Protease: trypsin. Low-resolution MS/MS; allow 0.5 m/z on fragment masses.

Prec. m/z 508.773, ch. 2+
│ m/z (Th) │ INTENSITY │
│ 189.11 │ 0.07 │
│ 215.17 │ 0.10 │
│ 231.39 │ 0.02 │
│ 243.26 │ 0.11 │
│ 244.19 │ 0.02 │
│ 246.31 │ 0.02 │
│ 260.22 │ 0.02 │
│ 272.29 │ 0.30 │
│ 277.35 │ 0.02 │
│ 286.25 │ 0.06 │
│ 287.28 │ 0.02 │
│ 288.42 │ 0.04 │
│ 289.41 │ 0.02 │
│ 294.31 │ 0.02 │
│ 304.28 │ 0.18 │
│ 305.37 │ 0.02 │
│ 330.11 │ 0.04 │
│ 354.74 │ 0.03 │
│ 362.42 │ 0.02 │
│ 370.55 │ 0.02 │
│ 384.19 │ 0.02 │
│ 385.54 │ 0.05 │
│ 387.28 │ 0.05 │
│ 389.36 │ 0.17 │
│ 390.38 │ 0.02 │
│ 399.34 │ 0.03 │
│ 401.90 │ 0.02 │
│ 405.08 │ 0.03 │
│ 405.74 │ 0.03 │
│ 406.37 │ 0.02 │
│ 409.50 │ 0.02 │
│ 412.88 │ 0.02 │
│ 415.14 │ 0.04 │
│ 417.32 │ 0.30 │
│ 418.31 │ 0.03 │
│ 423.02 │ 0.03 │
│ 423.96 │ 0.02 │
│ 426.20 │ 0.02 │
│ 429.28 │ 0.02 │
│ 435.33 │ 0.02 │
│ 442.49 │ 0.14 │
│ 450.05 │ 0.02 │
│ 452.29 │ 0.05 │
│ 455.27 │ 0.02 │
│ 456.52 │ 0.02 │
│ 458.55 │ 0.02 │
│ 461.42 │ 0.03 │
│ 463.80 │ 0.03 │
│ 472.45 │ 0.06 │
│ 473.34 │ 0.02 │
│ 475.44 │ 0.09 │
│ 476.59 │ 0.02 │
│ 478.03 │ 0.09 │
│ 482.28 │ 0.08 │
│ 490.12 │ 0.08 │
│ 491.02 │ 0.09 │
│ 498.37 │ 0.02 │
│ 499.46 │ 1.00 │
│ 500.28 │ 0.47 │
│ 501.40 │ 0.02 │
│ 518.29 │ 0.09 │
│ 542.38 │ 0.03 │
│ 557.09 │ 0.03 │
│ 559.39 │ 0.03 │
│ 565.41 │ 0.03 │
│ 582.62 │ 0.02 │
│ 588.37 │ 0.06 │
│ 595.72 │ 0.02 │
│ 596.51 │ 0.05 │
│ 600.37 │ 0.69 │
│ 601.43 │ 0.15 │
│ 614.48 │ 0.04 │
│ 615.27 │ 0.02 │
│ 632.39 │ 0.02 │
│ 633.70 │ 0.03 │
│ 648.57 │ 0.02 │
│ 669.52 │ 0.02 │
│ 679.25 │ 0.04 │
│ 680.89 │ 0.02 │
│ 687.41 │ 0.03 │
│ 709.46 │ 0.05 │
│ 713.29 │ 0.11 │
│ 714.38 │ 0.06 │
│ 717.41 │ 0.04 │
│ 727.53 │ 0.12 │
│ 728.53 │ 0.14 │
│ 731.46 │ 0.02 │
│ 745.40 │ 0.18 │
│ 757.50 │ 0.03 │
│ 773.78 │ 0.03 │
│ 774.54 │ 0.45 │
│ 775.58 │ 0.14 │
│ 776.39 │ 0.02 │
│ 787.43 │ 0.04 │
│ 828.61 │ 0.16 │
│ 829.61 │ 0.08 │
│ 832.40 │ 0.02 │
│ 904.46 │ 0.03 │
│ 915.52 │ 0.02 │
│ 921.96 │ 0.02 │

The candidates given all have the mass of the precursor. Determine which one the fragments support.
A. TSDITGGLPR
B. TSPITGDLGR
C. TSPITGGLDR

A, which is TSDITGGLPR.

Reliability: 99%
Assignments: 189.11: b2, 272.29: y2, 286.25: b3-18, 304.28: b3, 385.54: y3, 389.36: a4, 399.34: b4-18, 417.32: b4, 418.31: b4 isotope, 442.49: y4, 499.46: y5, 518.29: b5, 600.37: y6, 601.43: y6 isotope, 614.48: b7-18, 727.53: b8-18, 745.40: b8, 828.61: y8, 829.61: y8 isotope